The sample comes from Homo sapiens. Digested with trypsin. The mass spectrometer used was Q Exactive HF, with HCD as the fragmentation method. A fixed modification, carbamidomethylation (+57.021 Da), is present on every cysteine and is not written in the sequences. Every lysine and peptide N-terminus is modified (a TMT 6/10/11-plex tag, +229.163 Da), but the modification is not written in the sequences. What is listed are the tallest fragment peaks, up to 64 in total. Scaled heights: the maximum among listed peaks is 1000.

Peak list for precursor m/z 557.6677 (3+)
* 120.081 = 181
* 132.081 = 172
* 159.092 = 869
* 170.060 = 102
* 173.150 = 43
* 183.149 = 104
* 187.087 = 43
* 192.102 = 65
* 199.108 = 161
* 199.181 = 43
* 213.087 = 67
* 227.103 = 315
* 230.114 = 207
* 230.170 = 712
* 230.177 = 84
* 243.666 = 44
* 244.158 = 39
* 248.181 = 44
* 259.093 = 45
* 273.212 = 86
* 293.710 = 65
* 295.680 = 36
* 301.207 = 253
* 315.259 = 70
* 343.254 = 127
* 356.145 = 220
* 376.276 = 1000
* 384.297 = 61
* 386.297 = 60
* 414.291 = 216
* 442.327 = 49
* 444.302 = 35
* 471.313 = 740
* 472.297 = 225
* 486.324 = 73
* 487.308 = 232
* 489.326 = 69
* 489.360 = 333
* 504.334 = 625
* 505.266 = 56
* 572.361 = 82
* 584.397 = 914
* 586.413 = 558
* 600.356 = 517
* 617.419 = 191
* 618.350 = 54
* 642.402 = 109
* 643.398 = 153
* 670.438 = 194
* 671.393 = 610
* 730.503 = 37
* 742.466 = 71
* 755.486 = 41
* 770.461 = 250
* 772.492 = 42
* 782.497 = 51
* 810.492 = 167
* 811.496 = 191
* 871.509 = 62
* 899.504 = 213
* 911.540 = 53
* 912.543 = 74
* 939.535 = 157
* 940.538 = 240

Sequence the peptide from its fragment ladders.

Converting the precursor at m/z 557.6677 (3+) to neutral mass gives 1669.981 Da.

With water plus a proton (19.018) as the starting point, the y ladder from the C-terminus reads:
y1 376.276: +357.258 = K(+229.16)
y2 489.360: +113.084 = L/I
y3 586.413: +97.053 = P
y4 772.492: +186.079 = W
From the final y ion to the full peptide (MH+): 898.50 = an unassigned stretch

b fragments, read from the N-terminus, starting with one proton (1.007):
b1 343.254: +342.247 = L/I with the terminal +229.16
b2 472.297: +129.043 = E
b3 600.356: +128.059 = Q
b4 671.393: +71.037 = A
b5 770.461: +99.068 = V
b6 899.504: +129.043 = E

Peptide matched to the spectrum: LEQAVEWPLK, computed mass 1669.981 Da. The masses do not tell L from I, so that choice is not read from the ladders.

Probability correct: 99%
Fragment assignments: immonium W at 159.092; whole tag at 230.170; y3++ at 293.710; a1 at 315.259; b1 at 343.254; y1 at 376.276; a2 at 444.302; b2 at 472.297; y2 at 489.360; a3 at 572.361; y3 at 586.413; b3 at 600.356; a4 at 643.398; b4 at 671.393; a5 at 742.466; b5 at 770.461; y4 at 772.492; a6 at 871.509; b6 at 899.504
Another precursor seems to contribute: AIGLPEELIQK (3+), giving b2 at 414.291; b3 at 471.313; y2 at 504.334; b4 at 584.397; y3 at 617.419; y4 at 730.503; b6 at 810.492; b7 at 939.535